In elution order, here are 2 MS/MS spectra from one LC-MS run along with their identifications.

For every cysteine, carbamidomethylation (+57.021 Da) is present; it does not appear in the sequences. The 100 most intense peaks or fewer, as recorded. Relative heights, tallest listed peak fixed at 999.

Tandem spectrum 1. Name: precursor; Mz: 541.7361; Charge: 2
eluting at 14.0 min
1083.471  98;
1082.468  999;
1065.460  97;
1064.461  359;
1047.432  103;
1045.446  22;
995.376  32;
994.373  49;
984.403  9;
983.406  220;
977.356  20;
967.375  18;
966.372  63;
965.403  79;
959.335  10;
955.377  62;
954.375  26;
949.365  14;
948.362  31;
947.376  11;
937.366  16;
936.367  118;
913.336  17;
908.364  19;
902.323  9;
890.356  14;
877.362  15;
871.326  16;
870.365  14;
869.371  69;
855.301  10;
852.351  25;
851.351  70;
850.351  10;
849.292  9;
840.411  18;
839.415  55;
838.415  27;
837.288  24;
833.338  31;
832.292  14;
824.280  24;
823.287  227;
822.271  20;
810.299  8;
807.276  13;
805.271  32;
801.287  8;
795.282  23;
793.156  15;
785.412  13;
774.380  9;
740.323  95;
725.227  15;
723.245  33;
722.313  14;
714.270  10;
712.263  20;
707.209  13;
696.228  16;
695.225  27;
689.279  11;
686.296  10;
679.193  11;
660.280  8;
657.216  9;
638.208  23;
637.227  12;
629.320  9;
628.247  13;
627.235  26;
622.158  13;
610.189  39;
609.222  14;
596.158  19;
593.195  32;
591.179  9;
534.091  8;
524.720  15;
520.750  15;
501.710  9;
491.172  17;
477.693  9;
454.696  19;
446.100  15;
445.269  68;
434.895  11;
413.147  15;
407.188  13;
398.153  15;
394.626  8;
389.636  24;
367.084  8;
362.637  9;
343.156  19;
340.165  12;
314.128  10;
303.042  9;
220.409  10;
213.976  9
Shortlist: {"VNELEGQIK + an iron(III) ion in place of three protons (+52.911 Da) (site open)": "90%"}
Protein: Uncharacterized protein (PDIGIT_LOCUS7175, A0A9W4UFV2)
Annotation: y4 445.27 | y5 627.24 | y6 740.32 | y7 869.37 | y8 983.41 | b3 343.16 | b5 638.21 | b6 695.23 | b7 823.29 | b8 936.37 | y5-H2O 609.22 | y6-H2O 722.31 | y7-H2O 851.35 | y8-H2O 965.40 | y8-NH3 966.37 | b7-H2O 805.27 | b6 13C 696.23 | y7-H2O 13C 852.35 | b8 13C 937.37 | y8-NH3 13C 967.38 | y8 13C 984.40

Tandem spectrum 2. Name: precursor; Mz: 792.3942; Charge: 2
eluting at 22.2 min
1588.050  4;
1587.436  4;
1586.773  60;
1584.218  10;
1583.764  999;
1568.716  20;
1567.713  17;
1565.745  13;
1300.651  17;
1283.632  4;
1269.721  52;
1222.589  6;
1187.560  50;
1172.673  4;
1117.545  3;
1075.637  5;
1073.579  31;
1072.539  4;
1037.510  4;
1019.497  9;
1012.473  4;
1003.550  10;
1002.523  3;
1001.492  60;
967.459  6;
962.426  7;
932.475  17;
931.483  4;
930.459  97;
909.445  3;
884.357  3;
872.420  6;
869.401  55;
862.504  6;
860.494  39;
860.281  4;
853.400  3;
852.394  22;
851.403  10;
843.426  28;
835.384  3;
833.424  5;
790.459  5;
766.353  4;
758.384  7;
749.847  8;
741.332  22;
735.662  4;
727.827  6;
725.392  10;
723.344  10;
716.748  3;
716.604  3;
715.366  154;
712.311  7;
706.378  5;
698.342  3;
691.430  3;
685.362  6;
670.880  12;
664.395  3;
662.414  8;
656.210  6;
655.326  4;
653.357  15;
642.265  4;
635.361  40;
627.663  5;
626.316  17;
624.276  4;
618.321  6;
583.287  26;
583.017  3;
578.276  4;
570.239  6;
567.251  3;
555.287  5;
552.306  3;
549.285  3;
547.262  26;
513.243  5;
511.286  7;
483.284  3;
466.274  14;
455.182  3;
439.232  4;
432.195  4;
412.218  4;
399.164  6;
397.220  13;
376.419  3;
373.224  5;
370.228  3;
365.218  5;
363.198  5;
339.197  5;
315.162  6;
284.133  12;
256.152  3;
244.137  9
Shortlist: {"PWIDAASQPAPSSTR": "90%"}
Intensity explained: 70%
Protein: C2H2-type domain-containing protein (PDIGIT_LOCUS5133, A0A9W4UB36)
Annotation: y3 363.20 | y6 618.32 | y7 715.37 | y8 843.43 | y9 930.46 | y10 1001.49 | y11 1072.54 | y12 1187.56 | y13 1300.65 | b2 284.13 | b3 397.22 | b5 583.29 | b8 869.40 | b10 1037.51 | y7-NH3 698.34 | y13-NH3 1283.63 | b7-H2O 723.34 | b8-H2O 851.40 | b8-NH3 852.39 | b10-H2O 1019.50 | a5 555.29 | prec 1583.76 | b8-NH3 13C 853.40

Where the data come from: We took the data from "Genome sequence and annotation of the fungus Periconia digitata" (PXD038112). The origin of the sample is Periconia digitata. Sample conditions: strain: Y3 (CNCM I-4278); material: mycelium. Digestion enzyme: trypsin. Spectrometer: timsTOF Pro.